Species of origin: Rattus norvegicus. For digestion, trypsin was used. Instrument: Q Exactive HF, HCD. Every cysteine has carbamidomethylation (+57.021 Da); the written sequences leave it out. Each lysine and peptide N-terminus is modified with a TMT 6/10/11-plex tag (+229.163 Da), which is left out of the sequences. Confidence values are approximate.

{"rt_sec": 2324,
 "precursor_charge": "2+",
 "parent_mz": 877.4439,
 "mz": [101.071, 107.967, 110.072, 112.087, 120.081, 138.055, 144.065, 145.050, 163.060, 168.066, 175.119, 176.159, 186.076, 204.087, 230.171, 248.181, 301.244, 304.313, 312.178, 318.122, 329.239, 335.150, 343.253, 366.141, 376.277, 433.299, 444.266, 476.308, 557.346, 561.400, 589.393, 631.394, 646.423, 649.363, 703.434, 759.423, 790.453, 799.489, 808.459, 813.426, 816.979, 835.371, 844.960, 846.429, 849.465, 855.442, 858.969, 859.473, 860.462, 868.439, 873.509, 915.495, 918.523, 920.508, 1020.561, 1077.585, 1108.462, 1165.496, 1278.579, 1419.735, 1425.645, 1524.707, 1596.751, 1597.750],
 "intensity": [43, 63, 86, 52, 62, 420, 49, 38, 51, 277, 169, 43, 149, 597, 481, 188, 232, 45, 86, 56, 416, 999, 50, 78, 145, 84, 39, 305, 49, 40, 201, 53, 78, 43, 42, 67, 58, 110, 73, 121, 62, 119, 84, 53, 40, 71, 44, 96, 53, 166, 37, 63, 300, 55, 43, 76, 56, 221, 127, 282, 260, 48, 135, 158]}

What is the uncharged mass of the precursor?
Subtract 1.00728 from the m/z and multiply the result by 2: 1752.873 Da.

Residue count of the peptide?
A total of 14 residues.

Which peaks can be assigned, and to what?
- y1, 175.119
- y2, 335.150
- y7, 835.371
- y10, 1108.462
- y11, 1165.496
- y12, 1278.579
- y13, 1425.645
- b1, 329.239
- b2, 476.308
- b3, 589.393
- b5, 703.434
- b9, 1077.585
- b12, 1419.735
- y2-NH3, 318.122
- a1, 301.244
- a3, 561.400
- precursor-H2O 2+, 868.439
- imm(R-NH3), 112.087
- imm(F), 120.081
- cleaved tag, 230.171

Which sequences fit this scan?
VFLGGSEGTLNDCR
Conf.: confident